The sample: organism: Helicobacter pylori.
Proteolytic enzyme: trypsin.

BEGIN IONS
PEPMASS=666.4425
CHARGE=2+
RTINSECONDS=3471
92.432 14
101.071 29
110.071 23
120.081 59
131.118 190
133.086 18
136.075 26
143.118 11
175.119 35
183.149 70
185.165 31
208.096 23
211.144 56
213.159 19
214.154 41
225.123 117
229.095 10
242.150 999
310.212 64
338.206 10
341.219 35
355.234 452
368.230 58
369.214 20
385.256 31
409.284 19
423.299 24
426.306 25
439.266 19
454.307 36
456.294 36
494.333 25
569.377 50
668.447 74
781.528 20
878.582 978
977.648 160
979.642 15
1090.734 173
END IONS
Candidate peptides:
  LQIVPIVIAPLR | confident
Modifications: none
Monoisotopic mass: 1330.8700 Da
Error: +0.3 ppm
Bonds covered: 9 of 11
Fragment matches: b2 242.15, y8 878.58, b3 355.23, y10 1090.73, y9 977.65, b2-NH3 225.12, y6 668.45, internal PI-CO 183.15, internal IVP 310.21, y3-NH3 368.23, internal PI 211.14, y5 569.38, a2 214.15, b4 454.31, y4 456.29, y1 175.12, internal QIV 341.22, y3 385.26, internal IV-CO 185.17, immonium Q 101.07, a4 426.31, internal PIVIA 494.33, internal IVPI 423.30, y7 781.53, internal IV 213.16, internal VPIV 409.28, y4-NH3 439.27, b3-NH3 338.21